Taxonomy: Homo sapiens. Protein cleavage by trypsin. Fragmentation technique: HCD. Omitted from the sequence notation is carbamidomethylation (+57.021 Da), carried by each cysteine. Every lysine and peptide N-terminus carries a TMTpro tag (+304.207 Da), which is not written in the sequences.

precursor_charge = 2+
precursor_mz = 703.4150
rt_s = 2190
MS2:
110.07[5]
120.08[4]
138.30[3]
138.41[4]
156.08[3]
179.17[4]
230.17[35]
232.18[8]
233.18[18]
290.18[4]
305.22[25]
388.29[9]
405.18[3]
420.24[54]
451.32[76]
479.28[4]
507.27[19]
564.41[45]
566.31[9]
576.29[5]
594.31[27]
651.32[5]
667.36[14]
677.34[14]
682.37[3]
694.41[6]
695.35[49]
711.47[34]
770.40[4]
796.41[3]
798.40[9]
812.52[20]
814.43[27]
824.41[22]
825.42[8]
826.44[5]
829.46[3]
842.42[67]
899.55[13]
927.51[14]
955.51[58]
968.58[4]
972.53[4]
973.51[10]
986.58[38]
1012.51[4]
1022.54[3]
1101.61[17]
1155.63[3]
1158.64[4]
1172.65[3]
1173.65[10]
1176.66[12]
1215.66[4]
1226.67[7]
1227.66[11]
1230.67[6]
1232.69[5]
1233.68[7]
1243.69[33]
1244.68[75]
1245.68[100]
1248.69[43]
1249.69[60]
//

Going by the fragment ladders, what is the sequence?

Neutral mass 1404.815 Da (precursor m/z 703.4150, 2+).

Starting from water plus a proton (19.018), the y series reads from the C-terminus:
y1 451.32: +432.30 = K(+304.21)
y2 564.41: +113.09 = L/I
y3 711.47: +147.06 = F
y4 812.52: +101.05 = T
y5 899.55: +87.03 = S
y6 986.58: +87.03 = S
From the last y ion to the whole peptide (MH+): 419.24 = D with the terminal +304.21

From a start of one proton (1.007), the b ions read from the N-terminal end:
b1 420.24: +419.23 = D with the terminal +304.21
b2 507.27: +87.03 = S
b3 594.31: +87.04 = S
b4 695.35: +101.04 = T
b5 842.42: +147.07 = F
b6 955.51: +113.09 = L/I
The last b ion falls 432.30 short of MH+ minus water, which corresponds to K(+304.21)

Peptide: DSSTFLK | calculated mass: 1404.811 Da. The mass differences alone cannot distinguish L from I.

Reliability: confident
Fragment annotation:
y1	451.32
b5	842.42
b6	955.51
b1	420.24
b4	695.35
y2	564.41
y6	986.58
y3	711.47
a5	814.43
b3	594.31
cleaved tag	305.22
b5-H2O	824.41
y4	812.52
b2	507.27
b4-H2O	677.34
a4	667.36
a6	927.51
y5	899.55
a3	566.31
prec-H2O²⁺	694.41
b3-H2O	576.29
a2	479.28
y6-H2O	968.58
immonium F	120.08